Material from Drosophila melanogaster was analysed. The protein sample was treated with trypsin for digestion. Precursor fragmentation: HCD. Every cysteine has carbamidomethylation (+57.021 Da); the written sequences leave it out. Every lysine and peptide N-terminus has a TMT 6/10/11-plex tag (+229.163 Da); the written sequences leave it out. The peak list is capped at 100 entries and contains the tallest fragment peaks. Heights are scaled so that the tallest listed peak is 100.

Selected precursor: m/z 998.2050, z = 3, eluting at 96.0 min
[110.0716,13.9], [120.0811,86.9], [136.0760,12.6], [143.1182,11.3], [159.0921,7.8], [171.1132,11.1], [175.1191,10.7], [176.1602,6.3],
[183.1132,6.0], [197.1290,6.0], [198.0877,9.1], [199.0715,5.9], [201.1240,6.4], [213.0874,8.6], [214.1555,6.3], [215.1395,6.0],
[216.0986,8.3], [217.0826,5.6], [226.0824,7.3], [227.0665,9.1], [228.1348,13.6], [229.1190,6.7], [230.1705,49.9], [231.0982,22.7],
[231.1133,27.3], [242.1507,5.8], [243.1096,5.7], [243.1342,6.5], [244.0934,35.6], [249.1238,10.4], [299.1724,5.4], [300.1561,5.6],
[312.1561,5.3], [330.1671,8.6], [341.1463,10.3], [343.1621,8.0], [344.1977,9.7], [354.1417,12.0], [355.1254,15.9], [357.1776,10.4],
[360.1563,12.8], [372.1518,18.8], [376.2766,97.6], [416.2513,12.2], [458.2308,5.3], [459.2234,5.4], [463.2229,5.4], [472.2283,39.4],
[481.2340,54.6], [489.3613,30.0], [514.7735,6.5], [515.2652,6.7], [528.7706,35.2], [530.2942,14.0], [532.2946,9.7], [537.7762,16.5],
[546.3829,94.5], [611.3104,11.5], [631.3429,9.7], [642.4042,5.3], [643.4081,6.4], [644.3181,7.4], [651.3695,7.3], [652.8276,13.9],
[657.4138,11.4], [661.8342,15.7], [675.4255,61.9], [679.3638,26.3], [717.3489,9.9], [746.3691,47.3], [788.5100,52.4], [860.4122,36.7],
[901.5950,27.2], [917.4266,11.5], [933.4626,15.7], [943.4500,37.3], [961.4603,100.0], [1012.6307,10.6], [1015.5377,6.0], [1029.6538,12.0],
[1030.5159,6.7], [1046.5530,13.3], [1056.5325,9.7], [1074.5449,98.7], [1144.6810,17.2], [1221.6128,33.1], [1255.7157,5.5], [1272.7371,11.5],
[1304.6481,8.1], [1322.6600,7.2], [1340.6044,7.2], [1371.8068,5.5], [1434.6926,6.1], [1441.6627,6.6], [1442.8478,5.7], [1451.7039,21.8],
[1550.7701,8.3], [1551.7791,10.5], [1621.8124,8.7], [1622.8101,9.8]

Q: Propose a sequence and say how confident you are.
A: WNTDNTLFTEVAVQDQLLEGLK, firm

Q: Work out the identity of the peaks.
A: 120.0811 immonium F, 143.1182 internal-VA-28, 159.0921 immonium W, 171.1132 internal-VA, 197.1290 internal-TL-18, 198.0877 internal-NT-18, 199.0715 internal-TD-18, 201.1240 internal-EV-28, 213.0874 internal-TE-18, 214.1555 internal-QL-28, 215.1395 internal-TL, 216.0986 internal-NT, 217.0826 internal-TD, 228.1348 internal-VQ, 229.1190 internal-EV, 230.1705 whole tag, 231.0982 internal-TE, 231.1133 internal-FT-18, 242.1507 internal-QL, 243.1342 internal-LE, 244.0934 internal-QD, 249.1238 internal-FT, 299.1724 internal-AVQ, 300.1561 internal-EVA, 312.1561 internal-TEV-18, 330.1671 internal-TEV, 343.1621 internal-VQD, 357.1776 internal-DQL, 372.1518 internal-QDQ, 376.2766 y_1, 416.2513 b_1, 489.3613 y_2, 530.2942 b_2, 546.3829 y_3, 631.3429 b_3, 657.4138 y_4-18, 675.4255 y_4, 746.3691 b_4, 788.5100 y_5, 860.4122 b_5, 901.5950 y_6, 933.4626 a_6, 943.4500 b_6-18, 961.4603 b_6, 1012.6307 y_7-17, 1029.6538 y_7, 1046.5530 a_7, 1056.5325 b_7-18, 1074.5449 b_7, 1144.6810 y_8, 1221.6128 b_8, 1255.7157 y_9-17, 1272.7371 y_9, 1304.6481 b_9-18, 1322.6600 b_9, 1371.8068 y_10, 1442.8478 y_11, 1451.7039 b_10, 1550.7701 b_11, 1551.7791 b_11+i, 1621.8124 b_12, 1622.8101 b_12+i

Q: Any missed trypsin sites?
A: No, none.

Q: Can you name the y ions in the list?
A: y1, y2, y3, y4, y5, y6, y7, y8, y9, y10 and y11.

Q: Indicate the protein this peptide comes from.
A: Voltage-dependent anion-selective channel (porin, Q94920), residues 74 to 95.

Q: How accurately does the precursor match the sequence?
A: Calculation gives m/z 998.2059, hence an error of -0.9 ppm.